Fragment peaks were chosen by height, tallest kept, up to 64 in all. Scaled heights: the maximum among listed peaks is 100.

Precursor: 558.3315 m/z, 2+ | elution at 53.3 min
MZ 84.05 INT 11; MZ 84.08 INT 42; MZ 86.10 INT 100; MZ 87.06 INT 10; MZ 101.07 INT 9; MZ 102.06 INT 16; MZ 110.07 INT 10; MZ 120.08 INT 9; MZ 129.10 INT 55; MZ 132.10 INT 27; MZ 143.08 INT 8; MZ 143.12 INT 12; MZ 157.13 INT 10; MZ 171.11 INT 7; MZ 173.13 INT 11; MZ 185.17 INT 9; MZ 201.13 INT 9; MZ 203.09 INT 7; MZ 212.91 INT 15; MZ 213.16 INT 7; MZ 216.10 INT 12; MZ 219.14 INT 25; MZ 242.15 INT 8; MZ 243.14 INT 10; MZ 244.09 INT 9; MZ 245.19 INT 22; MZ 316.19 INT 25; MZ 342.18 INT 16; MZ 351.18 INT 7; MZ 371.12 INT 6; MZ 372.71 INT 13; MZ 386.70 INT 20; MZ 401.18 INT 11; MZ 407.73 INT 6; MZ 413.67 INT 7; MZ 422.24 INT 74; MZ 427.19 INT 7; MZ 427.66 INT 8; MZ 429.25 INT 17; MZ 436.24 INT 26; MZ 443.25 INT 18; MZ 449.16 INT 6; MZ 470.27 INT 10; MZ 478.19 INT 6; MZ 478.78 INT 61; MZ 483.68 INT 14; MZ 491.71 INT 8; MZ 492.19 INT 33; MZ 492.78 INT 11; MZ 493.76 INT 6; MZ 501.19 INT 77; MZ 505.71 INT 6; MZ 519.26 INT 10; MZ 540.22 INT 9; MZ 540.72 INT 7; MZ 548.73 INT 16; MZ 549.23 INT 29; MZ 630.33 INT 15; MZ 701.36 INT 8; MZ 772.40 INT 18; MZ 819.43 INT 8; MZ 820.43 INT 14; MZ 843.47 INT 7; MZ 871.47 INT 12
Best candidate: REDTKAAVLL (almost certain)
Modifications: none
Calculated mass: 1114.6346 Da
Share of listed intensity explained: 34%
Species: Homo sapiens
Order taken from the database: R1-D3, T4-K5
Matched peaks:
* 86.10 = Imm-L/I
* 84.08 = Imm-K-NH3
* 132.10 = y1
* 436.24 = b8²⁺
* 245.19 = y2
* 386.70 = b7²⁺
* 772.40 = b7
* 342.18 = b6-H2O²⁺
* 102.06 = Imm-E
* 630.33 = b5
* 871.47 = b8
* 492.78 = b9²⁺
* 401.18 = b3
* 84.05 = Imm-E-H2O
* 701.36 = b6
* 242.15 = internal AAV
* 843.47 = a8
* 351.18 = b6²⁺

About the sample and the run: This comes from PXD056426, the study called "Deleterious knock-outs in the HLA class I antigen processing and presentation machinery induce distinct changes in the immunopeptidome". The sample comes from Homo sapiens. Recorded for this sample: strain: HAP1; material: cultured cells; extract: HLA class I immunopeptides (W6/32 immunoprecipitation). Sample preparation did not include digestion with a protease. The measurements used Q Exactive HF as the mass spectrometer and HCD for fragmentation.